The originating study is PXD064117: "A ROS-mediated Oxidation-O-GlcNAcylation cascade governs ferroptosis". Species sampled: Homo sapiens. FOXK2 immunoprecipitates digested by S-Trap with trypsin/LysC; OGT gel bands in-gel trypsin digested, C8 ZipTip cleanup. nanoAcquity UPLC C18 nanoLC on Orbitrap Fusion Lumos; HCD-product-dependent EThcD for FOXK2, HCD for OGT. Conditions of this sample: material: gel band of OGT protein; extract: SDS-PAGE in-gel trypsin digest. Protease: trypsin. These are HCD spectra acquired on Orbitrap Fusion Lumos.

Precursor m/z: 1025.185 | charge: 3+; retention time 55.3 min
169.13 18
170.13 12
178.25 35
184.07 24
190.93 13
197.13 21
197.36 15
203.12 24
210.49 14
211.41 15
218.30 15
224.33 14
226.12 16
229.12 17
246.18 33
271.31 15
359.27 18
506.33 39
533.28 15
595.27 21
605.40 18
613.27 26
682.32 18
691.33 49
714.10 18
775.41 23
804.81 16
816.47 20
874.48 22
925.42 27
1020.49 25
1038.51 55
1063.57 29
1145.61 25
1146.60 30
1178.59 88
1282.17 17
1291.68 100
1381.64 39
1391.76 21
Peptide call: no reliable match
Precursor neutral mass: 3072.533 Da